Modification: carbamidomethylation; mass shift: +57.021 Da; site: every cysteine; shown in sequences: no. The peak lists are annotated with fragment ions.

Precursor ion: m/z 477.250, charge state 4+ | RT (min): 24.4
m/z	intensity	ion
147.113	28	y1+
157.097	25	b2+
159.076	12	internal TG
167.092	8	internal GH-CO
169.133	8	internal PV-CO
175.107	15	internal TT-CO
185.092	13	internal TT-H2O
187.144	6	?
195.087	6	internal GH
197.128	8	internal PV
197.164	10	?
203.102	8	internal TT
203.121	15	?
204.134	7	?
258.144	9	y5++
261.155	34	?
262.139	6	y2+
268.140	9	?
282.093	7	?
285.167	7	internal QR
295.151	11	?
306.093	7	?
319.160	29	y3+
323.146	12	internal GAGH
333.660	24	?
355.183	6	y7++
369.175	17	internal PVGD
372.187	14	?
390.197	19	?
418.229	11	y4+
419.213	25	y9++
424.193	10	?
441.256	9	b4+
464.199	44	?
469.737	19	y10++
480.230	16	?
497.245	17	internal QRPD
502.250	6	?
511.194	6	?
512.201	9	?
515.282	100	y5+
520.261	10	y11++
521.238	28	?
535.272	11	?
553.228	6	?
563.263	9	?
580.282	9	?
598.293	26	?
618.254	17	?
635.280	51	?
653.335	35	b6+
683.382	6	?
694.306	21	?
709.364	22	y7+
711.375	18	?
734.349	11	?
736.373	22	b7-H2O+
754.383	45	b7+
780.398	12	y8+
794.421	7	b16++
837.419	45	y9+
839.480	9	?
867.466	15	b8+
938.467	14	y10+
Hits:
* GVQRPDTLTTGAGHPVGDK, 0.99
Monoisotopic mass: 1904.9704 Da
Bond coverage: 14 of 18
Protein match: Catalase (CAT, M9P0A8)

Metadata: This one is from Sparus aurata. Sample conditions: material: liver; trial: overcrowding; time: 54 days. Digestion protease: trypsin. Spectra were acquired on Q Exactive.